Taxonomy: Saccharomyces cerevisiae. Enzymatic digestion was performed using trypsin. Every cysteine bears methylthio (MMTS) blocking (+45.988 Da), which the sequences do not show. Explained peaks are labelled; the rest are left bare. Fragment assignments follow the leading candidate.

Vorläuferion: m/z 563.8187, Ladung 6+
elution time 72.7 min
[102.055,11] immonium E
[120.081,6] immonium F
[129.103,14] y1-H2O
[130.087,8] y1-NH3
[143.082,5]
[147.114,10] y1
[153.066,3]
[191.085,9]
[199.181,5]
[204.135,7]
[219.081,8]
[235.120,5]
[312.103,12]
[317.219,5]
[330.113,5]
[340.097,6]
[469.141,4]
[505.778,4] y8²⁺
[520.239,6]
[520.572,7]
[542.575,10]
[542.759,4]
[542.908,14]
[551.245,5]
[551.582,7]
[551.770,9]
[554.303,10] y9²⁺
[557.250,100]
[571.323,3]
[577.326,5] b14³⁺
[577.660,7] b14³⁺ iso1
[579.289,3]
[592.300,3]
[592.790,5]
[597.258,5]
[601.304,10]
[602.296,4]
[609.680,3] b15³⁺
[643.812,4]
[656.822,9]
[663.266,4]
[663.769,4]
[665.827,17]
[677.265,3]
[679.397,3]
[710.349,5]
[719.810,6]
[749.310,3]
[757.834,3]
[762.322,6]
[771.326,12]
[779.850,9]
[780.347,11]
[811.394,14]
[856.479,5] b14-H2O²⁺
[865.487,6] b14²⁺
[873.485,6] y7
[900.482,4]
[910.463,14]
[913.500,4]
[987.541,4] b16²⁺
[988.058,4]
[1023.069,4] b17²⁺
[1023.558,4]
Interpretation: KPFFTPWKPRPFLSPFAILPHHLEISFK - 0.90
Mods: none
Backbone bonds with an ion: 8 of 27
From protein: Small ribosomal subunit protein uS4m (NAM9, P27929)
Residues: 419-446
Observed mass: 3376.869 Da
Order not shown by the fragments: K1-S14, H22-F27